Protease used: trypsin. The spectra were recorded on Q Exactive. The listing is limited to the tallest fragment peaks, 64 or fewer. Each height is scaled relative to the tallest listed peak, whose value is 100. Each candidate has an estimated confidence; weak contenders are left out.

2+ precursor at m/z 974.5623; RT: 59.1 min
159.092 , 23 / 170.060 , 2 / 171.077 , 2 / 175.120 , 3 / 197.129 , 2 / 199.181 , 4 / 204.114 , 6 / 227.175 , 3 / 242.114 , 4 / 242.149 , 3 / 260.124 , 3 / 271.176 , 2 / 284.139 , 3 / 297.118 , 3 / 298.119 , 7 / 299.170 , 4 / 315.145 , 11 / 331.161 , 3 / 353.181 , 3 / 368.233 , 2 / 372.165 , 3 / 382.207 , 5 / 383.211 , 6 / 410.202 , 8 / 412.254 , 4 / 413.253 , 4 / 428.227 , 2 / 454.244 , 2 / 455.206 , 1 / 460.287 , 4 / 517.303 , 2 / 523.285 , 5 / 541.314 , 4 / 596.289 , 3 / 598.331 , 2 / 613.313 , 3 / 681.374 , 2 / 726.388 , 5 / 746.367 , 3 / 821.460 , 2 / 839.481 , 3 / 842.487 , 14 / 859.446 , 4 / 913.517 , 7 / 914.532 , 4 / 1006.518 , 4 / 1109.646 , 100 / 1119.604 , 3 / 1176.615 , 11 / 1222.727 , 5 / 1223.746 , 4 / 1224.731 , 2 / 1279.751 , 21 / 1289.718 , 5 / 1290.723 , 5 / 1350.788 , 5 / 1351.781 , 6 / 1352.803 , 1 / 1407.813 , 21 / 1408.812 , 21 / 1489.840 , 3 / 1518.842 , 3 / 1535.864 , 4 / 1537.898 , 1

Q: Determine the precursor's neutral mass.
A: With 1.00728 as the proton mass, (m/z − 1.00728) × 2 = 1947.110 Da.

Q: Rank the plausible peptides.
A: LLWQGAGLPVAPWVALTR (very high)

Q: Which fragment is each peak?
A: 159.092 -> immonium W, 175.120 -> y1, 197.129 -> internal-PV, 199.181 -> a2, 227.175 -> b2, 242.149 -> internal-AGL, 284.139 -> internal-PW, 299.170 -> internal-GAGL, 315.145 -> internal-WQ, 372.165 -> internal-WQG, 413.253 -> b3, 428.227 -> internal-LWQ, 454.244 -> internal-VAPW, 460.287 -> y4, 541.314 -> b4, 598.331 -> b5, 726.388 -> b7, 821.460 -> b8-H2O, 839.481 -> b8, 842.487 -> y7, 913.517 -> y8, 1109.646 -> y10, 1222.727 -> y11, 1279.751 -> y12, 1350.788 -> y13, 1351.781 -> y13 13C, 1407.813 -> y14, 1408.812 -> y14 13C, 1518.842 -> y15-NH3, 1535.864 -> y15
Looks chimeric with: TSAAQSLIGLFLNDQELK (2+, m/z 974.52): 260.124 -> b3, 331.161 -> b4, 746.367 -> y6, 859.446 -> y7, 1006.518 -> y8, 1119.604 -> y9